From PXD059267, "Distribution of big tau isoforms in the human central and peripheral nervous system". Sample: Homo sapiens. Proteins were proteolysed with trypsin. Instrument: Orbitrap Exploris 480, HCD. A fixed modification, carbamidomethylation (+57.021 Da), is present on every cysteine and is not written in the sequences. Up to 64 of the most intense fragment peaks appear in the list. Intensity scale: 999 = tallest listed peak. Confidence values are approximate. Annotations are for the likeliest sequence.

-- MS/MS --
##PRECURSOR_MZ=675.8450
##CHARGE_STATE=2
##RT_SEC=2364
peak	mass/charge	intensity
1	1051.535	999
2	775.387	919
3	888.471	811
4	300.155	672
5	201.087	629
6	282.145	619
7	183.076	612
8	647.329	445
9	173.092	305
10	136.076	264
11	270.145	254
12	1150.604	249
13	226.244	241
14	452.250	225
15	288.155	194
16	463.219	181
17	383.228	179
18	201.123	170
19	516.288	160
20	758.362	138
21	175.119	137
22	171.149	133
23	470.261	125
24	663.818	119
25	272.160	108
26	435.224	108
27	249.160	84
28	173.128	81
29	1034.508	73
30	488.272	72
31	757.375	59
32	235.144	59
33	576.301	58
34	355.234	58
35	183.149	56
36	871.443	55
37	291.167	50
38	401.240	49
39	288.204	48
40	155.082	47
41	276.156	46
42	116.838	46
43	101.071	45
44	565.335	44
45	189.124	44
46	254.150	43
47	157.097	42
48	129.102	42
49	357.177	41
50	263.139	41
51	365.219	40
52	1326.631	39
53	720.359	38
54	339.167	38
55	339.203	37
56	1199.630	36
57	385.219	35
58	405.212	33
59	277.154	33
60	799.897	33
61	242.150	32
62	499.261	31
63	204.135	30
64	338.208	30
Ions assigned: imm. Q 101.071, imm. Y 136.076, a2 173.092, y1 175.119, b2-H2O 183.076, b2 201.087, internal VY-CO 235.144, internal LQ 242.150, internal YL-CO 249.160, internal VY 263.139, a3 272.160, internal YL 277.154, b3-H2O 282.145, y2 288.204, b3 300.155, y3-NH3 385.219, internal YLQ 405.212, a4 435.224, b4 463.219, y4-NH3 499.261, y4 516.288, b5 576.301, y5 647.329, y6-NH3 758.362, y6 775.387, y7-NH3 871.443, y7 888.471, y8-NH3 1034.508, y8 1051.535, y9 1150.604
Matches:
* (+26)-SSVYLQMNNLR - highly likely
PTMs: an acetaldehyde adduct on the N-terminus | Monoisotopic mass: 1349.6762 Da | Precursor error: -0.5 ppm | Backbone bonds with an ion: 8 of 10 | Order not shown by the fragments: S1-S2